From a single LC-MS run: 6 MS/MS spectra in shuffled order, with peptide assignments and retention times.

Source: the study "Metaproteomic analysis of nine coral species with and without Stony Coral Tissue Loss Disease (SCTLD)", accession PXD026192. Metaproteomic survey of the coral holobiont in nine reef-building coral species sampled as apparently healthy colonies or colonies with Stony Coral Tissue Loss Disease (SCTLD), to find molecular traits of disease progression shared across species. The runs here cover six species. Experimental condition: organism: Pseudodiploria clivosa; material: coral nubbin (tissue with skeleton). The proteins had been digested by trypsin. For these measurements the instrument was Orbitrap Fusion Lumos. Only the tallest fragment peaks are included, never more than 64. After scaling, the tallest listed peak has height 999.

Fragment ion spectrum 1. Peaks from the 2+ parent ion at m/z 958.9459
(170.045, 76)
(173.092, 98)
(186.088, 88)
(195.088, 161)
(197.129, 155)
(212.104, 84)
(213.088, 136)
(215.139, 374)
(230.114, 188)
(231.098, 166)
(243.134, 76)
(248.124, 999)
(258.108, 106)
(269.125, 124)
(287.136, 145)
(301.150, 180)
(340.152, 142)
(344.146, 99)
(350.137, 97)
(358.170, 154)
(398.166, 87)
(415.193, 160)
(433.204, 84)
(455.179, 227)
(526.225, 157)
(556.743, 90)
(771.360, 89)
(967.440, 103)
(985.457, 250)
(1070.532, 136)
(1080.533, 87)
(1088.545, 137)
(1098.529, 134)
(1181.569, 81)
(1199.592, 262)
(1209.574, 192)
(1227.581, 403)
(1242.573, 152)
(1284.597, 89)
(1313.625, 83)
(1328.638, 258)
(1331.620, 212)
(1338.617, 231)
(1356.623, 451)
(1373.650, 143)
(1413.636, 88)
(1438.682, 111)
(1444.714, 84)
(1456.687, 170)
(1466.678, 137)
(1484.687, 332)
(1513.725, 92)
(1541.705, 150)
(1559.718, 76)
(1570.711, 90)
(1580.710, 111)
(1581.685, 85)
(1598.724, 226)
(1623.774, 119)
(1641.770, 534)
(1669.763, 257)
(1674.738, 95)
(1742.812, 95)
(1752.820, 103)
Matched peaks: y2 248.124 | y5 433.204 | y10 1088.545 | y12 1331.620 | y13 1444.714 | y14 1559.718 | y15 1674.738 | b2 243.134 | b8 985.457 | b9 1098.529 | b10 1227.581 | b11 1356.623 | b12 1484.687 | b13 1541.705 | b13++ 771.360 | b14 1598.724 | b15 1669.763 | y2-H2O 230.114 | y2-NH3 231.098 | y3-H2O 301.150 | y4-H2O 358.170 | y5-H2O 415.193 | y10-H2O 1070.532 | y12-H2O 1313.625 | b3-H2O 340.152 | b4-H2O 455.179 | b8-H2O 967.440 | b9-H2O 1080.533 | b10-H2O 1209.574 | b11-H2O 1338.617 | b12-H2O 1466.678 | b14-H2O 1580.710 | b14-NH3 1581.685 | b16-H2O 1752.820 | a2 215.139 | a10 1199.592 | a11 1328.638 | a12 1456.687 | a15 1641.770 | int. AT 173.092 | int. QG 186.088 | int. EQ 258.108 | int. GGAT 287.136 | int. LDD 344.146
Candidate: ELDDLNERLEEQGGATQ, very strong
Retention time: 41.5 min

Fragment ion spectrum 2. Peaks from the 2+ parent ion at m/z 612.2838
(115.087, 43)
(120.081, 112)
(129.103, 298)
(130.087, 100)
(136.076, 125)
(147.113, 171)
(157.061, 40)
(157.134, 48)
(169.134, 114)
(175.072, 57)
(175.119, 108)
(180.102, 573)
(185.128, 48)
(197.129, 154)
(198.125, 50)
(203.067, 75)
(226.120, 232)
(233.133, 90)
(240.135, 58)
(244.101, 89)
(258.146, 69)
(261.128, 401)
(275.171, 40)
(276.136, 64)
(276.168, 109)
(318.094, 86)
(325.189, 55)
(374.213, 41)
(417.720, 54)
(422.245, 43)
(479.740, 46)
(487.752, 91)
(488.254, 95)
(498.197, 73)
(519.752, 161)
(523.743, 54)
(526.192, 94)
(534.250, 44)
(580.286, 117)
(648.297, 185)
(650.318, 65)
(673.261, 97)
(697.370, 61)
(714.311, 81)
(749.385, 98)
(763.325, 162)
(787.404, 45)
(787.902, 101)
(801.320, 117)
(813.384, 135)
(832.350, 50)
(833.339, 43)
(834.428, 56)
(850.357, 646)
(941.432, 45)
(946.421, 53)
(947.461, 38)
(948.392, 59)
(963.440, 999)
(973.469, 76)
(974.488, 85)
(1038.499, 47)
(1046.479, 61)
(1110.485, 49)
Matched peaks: y1 175.119 | y2 276.168 | y4 534.250 | y5 648.297 | y6 763.325 | y7 850.357 | y8 963.440 | y9 1110.485 | b2 261.128 | b3 374.213 | b8 948.392 | y7-H2O 832.350 | y7-NH3 833.339 | y8-NH3 946.421 | y9-CH4SO 1046.479 | b2-CH4SO 197.129 | a2 233.133 | parent-CH4SO++ 580.286
Candidate: LM(+15.99)ISDNEETR, very strong
Retention time: 26.6 min

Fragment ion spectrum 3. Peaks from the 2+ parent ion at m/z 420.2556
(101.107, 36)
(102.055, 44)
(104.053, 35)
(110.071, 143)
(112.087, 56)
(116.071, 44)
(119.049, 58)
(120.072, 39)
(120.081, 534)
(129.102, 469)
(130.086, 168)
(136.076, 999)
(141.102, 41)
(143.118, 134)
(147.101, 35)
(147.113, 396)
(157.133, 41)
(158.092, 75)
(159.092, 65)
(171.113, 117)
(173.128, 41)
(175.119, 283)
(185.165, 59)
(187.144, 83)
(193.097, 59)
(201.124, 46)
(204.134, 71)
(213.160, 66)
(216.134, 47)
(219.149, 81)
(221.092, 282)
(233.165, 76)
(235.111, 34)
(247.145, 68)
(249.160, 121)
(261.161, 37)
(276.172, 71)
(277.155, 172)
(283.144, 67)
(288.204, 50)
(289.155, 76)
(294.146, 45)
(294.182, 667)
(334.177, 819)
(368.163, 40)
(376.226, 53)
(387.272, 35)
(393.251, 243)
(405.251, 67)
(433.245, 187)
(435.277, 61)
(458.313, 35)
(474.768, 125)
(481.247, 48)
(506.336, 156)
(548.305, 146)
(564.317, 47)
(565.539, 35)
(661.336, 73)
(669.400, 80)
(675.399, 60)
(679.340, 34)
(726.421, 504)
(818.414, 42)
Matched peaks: y1 147.113 | y2 294.182 | y3 393.251 | y4 506.336 | y5 669.400 | y6 726.421 | b2 171.113 | b3 334.177 | y1-H2O 129.102 | y1-NH3 130.086 | y2-H2O 276.172 | y2-NH3 277.155 | y3-NH3 376.226 | a2 143.118 | int. LV-CO 185.165 | int. GY-CO 193.097 | int. LV 213.160 | int. VF-CO 219.149 | int. GY 221.092 | int. VF 247.145 | int. GYLV 433.245 | immonium K 101.107 | immonium F 120.081 | immonium Y 136.076
Candidate: IGYLVFK, very strong
Retention time: 43.7 min

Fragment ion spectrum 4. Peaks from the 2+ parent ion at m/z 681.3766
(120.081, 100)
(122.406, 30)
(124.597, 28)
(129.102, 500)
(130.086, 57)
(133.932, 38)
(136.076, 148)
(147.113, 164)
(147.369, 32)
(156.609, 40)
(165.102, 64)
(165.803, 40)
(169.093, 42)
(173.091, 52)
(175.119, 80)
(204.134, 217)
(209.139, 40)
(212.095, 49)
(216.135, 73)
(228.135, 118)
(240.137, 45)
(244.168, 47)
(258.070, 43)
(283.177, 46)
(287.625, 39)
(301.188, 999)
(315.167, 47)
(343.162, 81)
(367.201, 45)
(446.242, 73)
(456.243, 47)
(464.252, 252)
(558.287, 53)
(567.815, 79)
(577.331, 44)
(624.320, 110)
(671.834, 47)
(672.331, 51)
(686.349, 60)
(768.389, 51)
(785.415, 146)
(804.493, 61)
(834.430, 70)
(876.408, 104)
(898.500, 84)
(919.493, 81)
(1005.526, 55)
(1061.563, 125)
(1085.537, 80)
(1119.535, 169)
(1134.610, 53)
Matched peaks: y1 147.113 | y2 204.134 | y3 301.188 | y4 464.252 | y5 577.331 | y8 919.493 | y10 1134.610 | y10++ 567.815 | b2 228.135 | b3 315.167 | b5 558.287 | b6 686.349 | b7 785.415 | b8 898.500 | b9 1061.563 | y1-H2O 129.102 | y1-NH3 130.086 | y3-H2O 283.177 | y4-H2O 446.242 | b7-NH3 768.389 | int. SK 216.135 | int. N(+0.98)QV 343.162 | int. N(+0.98)QVI 456.243 | immonium Y 136.076
Candidate: LNSKN(+0.98)QVIYPGK, very strong
Retention time: 25.2 min

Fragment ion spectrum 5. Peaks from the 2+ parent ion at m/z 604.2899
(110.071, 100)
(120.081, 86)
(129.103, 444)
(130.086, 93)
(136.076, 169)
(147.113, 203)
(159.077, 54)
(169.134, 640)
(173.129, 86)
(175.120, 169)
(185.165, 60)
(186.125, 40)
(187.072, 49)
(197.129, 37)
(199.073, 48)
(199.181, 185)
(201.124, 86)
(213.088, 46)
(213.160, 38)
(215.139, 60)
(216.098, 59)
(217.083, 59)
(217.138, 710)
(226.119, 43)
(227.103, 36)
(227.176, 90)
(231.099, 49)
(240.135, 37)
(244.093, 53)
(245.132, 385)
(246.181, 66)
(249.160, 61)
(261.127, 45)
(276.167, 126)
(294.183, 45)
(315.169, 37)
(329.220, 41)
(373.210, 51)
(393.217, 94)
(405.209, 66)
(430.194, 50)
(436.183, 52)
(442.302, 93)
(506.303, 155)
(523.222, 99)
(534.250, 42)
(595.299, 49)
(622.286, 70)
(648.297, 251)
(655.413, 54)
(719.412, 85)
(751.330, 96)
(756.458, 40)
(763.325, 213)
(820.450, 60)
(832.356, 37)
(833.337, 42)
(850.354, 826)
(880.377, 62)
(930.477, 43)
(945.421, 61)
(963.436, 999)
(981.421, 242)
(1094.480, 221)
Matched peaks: y1 175.120 | y2 276.167 | y3 405.209 | y4 534.250 | y5 648.297 | y6 763.325 | y7 850.354 | y8 963.436 | y9 1094.480 | b2 245.132 | y7-NH3 833.337 | y8-H2O 945.421 | a2 217.138 | int. IS-CO 173.129 | int. IS 201.124 | int. ET-H2O 213.088 | int. NE-CO 216.098 | int. ET 231.099 | int. NE 244.093 | int. ISDN 430.194
Candidate: LMISDNEETR, very strong
Retention time: 29.7 min

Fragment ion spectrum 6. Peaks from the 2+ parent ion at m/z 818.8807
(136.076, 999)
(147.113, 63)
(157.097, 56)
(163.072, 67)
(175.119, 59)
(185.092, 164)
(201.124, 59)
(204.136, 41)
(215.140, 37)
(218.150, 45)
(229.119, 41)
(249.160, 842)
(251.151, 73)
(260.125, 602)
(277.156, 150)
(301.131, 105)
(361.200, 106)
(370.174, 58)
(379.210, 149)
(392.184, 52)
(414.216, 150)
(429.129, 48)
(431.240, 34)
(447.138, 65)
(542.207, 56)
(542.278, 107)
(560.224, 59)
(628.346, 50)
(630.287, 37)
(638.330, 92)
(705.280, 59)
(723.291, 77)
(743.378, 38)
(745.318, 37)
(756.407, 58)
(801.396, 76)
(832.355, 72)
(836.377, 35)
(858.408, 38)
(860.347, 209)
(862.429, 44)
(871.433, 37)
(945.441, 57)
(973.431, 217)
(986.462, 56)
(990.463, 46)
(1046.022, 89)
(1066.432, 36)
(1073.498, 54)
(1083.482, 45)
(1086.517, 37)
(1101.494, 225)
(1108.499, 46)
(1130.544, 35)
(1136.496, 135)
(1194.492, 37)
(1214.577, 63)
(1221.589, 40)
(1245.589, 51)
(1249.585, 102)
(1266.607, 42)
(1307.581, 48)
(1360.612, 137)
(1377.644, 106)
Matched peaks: y2 163.072 | y3 260.125 | y6 638.330 | y7 801.396 | y10 1130.544 | y11 1245.589 | y12 1360.612 | b2 277.156 | b3 392.184 | b6 723.291 | b7 836.377 | b9 1136.496 | b10 1249.585 | b11 1377.644 | y4-H2O 370.174 | b6-H2O 705.280 | a2 249.160 | a9 1108.499 | a10 1221.589 | int. PS-CO 157.097 | int. PS 185.092 | int. LD-CO 201.124 | int. TI 215.140 | int. LD 229.119 | int. HL 251.151 | int. YH 301.131 | int. HLQ 379.210 | int. IYH 414.216 | int. DDDT 447.138 | int. YHLQ 542.278 | immonium Y 136.076
Candidate: YLDDDTIYHLQPSG, very strong
Retention time: 47.9 min